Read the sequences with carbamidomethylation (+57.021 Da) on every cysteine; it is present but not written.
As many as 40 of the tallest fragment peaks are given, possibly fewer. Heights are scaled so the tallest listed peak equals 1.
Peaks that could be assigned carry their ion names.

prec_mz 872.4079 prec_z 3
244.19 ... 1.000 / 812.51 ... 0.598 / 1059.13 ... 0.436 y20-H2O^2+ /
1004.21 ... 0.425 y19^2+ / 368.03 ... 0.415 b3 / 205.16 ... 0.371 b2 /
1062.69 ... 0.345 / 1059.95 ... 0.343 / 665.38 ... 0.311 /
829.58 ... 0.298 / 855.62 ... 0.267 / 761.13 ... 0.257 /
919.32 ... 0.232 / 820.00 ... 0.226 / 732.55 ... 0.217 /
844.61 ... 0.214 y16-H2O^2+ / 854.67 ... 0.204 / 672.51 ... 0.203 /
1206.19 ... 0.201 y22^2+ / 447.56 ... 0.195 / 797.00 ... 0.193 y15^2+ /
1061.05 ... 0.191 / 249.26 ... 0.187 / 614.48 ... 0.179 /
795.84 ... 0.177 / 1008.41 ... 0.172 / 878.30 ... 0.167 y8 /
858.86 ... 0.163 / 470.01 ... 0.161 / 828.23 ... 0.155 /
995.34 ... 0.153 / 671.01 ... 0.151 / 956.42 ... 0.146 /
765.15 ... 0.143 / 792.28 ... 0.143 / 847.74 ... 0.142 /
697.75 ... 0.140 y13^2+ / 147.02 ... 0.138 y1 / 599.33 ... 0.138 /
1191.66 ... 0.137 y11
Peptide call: GM(ox)YIQGEDIAQSDPDTHHVTSGLK (confidence 0.90)
Modifications: oxidation on M2; Mass error: +1.9 ppm; Explained intensity: 29%; Bond coverage: 8 of 23; Measured neutral mass: 2614.202 Da; Stretches of unproven order: G1-M2, I4-Q5, G6-I9, A10-Q11, S12-D13, P14-T16, H17-L23

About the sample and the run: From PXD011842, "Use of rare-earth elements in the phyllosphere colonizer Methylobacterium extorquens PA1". Sampled organism(s): Methylorubrum extorquens PA1. Experimental condition: strain: PA1; material: bacterial cells. Proteins were subjected to digestion with trypsin. For these measurements the instrument was Orbitrap Fusion and fragmentation was done by HCD. Low-resolution MS/MS; allow 0.5 m/z on fragment masses.